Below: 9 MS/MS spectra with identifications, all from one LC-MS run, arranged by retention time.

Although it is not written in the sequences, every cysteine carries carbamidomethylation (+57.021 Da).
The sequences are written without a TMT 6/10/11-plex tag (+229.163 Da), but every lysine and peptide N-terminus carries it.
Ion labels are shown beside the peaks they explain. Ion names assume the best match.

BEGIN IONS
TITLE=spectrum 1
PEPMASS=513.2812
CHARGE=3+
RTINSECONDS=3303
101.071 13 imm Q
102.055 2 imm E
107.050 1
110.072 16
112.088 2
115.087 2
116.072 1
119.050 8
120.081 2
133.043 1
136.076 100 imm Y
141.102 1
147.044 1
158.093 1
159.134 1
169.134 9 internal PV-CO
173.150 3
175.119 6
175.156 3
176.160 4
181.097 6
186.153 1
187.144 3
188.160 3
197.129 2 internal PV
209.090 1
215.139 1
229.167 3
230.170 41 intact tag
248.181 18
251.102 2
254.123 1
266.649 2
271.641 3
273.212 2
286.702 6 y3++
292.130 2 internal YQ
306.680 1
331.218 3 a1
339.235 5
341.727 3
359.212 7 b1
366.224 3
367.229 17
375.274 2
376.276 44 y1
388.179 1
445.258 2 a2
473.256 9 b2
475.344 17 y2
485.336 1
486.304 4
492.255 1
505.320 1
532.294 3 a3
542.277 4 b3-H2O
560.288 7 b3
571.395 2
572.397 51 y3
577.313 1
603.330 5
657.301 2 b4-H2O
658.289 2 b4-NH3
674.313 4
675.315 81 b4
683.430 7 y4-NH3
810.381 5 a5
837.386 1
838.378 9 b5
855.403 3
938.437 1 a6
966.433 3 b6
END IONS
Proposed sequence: ENSDYQPVK
Assignment confidence: 99%
Precursor error: +1.8 ppm
Backbone bonds with an ion: 8 of 8
Protein match: Complement component 5 (C5, A0A0F6QMJ3)
Order taken from the database: none

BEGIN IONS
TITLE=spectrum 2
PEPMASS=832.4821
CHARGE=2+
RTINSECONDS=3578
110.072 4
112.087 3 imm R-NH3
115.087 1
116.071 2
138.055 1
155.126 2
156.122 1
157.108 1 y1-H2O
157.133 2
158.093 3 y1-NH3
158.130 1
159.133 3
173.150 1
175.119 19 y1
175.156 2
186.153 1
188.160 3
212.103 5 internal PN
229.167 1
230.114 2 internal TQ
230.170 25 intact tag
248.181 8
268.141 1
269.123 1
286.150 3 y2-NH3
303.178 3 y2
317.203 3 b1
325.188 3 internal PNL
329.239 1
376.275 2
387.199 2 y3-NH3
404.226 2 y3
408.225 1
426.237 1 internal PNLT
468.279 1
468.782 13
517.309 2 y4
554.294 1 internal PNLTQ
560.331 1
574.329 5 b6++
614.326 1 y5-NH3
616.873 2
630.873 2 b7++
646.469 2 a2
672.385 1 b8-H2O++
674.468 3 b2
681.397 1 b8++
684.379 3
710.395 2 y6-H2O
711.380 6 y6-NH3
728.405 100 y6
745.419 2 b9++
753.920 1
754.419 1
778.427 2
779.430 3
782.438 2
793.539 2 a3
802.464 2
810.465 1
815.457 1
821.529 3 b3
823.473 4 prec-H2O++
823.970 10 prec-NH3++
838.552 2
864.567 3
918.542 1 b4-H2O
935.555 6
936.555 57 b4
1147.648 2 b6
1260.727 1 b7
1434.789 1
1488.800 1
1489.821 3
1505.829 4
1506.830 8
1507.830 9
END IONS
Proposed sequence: SKFDPNLTQR
Assignment confidence: 99%
Precursor error: +2.3 ppm
Backbone bonds with an ion: 8 of 9
Protein match: Alpha-2-antiplasmin (SERPINF2, P28800)
Order taken from the database: P5-N6

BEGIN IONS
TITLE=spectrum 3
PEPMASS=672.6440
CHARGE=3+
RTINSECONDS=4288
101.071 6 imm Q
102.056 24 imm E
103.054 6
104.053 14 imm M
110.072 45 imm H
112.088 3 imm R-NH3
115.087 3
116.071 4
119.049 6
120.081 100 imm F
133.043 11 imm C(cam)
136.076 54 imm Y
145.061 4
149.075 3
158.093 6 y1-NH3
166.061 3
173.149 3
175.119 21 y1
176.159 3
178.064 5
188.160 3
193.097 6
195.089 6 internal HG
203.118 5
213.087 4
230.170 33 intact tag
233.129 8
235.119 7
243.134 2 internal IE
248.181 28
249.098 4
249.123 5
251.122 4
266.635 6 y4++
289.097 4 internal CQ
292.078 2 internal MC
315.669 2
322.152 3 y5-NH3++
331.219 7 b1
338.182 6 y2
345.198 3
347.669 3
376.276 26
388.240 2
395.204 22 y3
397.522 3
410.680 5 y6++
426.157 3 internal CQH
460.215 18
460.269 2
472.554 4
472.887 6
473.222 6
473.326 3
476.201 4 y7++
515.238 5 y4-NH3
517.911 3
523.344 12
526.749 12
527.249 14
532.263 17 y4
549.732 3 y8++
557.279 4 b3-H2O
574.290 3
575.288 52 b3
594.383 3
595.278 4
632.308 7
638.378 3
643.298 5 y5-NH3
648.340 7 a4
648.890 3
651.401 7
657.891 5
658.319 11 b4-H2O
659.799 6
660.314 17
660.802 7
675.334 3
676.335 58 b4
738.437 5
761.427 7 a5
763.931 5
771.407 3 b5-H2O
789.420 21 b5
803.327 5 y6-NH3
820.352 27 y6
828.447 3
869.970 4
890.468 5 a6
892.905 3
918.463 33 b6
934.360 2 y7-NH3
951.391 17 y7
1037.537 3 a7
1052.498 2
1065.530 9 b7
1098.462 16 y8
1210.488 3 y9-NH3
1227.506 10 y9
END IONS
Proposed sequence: TEDTIEFMCQHGYR
Assignment confidence: 99%
Precursor error: +1.1 ppm
Backbone bonds with an ion: 11 of 13
Protein match: Complement factor H (CFH, Q28085)
Order taken from the database: E2-D3, C9-Q10

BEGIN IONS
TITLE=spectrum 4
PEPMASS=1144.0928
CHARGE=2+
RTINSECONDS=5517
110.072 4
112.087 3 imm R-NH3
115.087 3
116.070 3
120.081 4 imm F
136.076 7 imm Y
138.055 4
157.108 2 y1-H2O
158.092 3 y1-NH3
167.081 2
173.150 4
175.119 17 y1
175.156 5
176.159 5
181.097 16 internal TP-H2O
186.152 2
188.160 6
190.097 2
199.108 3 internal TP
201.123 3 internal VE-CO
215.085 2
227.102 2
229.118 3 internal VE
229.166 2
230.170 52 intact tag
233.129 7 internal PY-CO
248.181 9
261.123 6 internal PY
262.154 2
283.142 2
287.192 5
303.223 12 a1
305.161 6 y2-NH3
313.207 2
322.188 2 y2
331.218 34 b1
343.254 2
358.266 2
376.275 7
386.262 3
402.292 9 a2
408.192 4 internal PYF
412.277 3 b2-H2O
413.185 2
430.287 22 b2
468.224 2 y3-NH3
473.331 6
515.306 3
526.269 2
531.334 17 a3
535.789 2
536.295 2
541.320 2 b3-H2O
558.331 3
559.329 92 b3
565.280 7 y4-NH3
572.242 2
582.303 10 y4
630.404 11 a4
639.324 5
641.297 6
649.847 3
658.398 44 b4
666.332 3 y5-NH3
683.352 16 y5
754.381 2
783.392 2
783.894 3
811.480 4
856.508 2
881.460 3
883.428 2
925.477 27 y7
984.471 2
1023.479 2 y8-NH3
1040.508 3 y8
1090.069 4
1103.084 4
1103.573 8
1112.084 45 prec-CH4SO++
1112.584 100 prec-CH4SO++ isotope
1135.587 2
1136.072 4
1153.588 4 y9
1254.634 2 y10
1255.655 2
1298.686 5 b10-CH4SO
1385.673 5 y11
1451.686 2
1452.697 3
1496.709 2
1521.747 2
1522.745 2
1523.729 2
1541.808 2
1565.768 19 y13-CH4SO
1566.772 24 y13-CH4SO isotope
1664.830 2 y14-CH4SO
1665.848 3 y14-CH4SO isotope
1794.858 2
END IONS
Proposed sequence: TVEVPM(ox)MTLDLETPYFR
Assignment confidence: 85%
Precursor error: +10.1 ppm
Backbone bonds with an ion: 13 of 16
Order taken from the database: P5-M6, L11-E12, P14-Y15

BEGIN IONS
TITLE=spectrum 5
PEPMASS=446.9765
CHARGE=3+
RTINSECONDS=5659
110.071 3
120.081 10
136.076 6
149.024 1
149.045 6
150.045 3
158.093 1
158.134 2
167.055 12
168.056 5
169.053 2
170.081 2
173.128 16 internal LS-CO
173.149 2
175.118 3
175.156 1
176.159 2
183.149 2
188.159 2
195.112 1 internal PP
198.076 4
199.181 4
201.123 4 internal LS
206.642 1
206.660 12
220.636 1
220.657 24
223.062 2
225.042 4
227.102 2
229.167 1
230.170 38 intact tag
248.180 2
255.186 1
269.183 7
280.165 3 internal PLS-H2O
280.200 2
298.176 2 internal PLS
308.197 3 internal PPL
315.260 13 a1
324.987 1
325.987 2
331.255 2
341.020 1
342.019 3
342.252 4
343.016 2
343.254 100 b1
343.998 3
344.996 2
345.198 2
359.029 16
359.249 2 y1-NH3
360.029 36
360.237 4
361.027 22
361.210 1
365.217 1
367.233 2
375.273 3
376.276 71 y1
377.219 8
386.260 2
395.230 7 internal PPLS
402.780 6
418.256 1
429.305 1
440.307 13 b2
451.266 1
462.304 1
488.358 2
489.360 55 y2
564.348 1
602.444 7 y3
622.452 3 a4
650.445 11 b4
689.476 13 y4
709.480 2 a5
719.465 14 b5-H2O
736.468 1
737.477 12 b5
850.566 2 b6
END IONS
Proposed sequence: LPPLSLLK
Assignment confidence: 99%
Precursor error: +1.8 ppm
Backbone bonds with an ion: 6 of 7
Protein match: Alpha-2-antiplasmin (SERPINF2, P28800)
Order taken from the database: P3-L4

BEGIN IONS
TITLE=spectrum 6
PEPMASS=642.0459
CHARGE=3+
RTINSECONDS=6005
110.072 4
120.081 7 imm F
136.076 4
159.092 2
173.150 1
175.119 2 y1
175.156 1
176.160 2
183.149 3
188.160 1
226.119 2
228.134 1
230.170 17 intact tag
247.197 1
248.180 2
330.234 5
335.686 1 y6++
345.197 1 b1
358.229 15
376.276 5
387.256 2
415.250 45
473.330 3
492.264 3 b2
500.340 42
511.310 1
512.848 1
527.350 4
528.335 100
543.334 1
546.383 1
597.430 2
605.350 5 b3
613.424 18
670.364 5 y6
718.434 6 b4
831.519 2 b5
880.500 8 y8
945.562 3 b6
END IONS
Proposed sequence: DFILLNVPIPQAQAR
Assignment confidence: 90%
Precursor error: +0.7 ppm
Backbone bonds with an ion: 9 of 14
Order taken from the database: P8-I9, P10-A14

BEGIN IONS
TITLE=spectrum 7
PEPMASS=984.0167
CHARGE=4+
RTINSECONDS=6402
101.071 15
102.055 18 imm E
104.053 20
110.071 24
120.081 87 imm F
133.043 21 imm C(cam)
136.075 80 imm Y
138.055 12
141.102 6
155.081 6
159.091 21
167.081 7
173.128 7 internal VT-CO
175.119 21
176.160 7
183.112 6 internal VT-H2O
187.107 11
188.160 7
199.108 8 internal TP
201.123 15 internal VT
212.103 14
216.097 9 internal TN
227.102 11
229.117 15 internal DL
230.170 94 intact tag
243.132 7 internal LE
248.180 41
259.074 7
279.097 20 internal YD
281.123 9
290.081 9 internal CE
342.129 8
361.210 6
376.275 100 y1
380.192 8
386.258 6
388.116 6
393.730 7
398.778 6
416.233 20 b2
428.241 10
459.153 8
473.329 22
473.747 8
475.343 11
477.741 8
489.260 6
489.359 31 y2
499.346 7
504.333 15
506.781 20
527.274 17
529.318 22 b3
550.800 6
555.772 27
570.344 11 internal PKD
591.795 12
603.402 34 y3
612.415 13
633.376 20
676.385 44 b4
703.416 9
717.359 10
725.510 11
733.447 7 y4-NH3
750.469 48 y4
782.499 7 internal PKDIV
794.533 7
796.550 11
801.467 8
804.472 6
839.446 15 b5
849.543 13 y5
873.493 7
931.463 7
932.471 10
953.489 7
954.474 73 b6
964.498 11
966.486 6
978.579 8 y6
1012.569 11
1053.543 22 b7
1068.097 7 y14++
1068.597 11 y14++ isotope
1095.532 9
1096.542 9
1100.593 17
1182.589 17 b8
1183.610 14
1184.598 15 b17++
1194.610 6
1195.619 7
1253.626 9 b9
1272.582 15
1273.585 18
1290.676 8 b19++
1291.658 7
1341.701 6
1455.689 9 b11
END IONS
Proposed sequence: ADLFYDVEASDLETPKDIVTNCEVFNLK
Assignment confidence: 99%
Precursor error: +0.1 ppm
Backbone bonds with an ion: 18 of 27
Order taken from the database: A1-D2, S10-D11, L12-T14, P15-D17, I18-V19, T20-C22
Probably mixed in: GLVLIAFSQYLQQCPFDEHVK/3 at m/z 984.20, with y2 475.343, b3 499.346, b5 725.510, b6 796.550, y7 1100.593

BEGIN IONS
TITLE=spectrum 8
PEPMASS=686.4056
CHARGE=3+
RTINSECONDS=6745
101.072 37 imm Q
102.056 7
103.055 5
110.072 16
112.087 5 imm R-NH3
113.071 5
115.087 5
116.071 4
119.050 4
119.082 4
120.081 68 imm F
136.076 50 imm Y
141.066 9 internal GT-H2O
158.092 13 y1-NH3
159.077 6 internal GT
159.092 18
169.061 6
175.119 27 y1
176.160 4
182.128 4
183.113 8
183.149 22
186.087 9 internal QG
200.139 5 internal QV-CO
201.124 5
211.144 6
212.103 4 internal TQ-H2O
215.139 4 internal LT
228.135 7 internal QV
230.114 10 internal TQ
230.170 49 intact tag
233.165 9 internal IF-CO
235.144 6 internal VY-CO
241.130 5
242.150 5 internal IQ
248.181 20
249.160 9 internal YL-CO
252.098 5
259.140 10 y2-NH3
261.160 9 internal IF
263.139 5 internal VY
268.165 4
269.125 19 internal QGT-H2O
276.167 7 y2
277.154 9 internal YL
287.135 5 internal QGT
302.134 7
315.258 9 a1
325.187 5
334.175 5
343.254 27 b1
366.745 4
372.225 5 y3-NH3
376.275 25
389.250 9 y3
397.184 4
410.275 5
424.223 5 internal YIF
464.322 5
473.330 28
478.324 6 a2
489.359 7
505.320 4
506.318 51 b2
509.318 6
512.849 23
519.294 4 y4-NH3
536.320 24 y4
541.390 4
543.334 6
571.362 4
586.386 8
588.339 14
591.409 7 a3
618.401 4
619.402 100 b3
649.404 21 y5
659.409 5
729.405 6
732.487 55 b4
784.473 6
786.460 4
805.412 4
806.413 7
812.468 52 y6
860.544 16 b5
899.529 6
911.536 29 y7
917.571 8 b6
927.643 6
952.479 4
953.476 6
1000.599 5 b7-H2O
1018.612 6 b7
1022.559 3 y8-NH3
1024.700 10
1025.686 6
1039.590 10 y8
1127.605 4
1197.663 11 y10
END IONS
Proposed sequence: LYLIQGTQVYIFLTR
Assignment confidence: 99%
Precursor error: +1.3 ppm
Backbone bonds with an ion: 14 of 14
Protein match: Hemopexin (HPX, Q3SZV7)
Order taken from the database: none

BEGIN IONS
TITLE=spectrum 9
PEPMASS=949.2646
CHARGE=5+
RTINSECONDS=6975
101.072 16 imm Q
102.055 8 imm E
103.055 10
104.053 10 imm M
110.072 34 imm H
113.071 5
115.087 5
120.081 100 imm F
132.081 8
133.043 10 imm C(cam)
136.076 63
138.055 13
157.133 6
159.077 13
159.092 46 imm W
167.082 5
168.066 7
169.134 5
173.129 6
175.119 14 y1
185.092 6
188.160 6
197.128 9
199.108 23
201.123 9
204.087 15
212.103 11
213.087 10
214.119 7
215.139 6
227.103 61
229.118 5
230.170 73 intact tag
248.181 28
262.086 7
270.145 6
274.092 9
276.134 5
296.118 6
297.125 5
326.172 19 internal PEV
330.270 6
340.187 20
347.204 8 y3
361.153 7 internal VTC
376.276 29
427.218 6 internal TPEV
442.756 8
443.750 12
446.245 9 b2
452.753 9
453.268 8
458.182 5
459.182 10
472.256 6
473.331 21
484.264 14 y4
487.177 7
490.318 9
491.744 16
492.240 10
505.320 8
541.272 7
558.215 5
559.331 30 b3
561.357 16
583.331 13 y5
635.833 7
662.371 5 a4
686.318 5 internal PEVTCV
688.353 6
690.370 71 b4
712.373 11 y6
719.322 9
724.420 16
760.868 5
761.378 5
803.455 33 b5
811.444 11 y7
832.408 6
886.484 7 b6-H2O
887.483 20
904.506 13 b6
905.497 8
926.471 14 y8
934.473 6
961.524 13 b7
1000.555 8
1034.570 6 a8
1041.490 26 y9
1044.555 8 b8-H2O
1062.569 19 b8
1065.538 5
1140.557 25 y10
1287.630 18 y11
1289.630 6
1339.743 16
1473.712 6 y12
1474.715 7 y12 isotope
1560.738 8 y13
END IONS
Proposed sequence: DTLMITGTPEVTCVVVNVGHDNPEVQFSWFVDDVEVHTAR
Assignment confidence: 90%
Precursor error: -2.7 ppm
Backbone bonds with an ion: 19 of 39
Order taken from the database: D1-T2, P9-F27, T38-A39

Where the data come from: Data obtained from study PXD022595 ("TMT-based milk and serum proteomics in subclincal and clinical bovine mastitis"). Taxonomy: Bos taurus. Recorded for this sample: material: serum. Proteolysis was carried out with trypsin. The mass spectrometer was Q Exactive.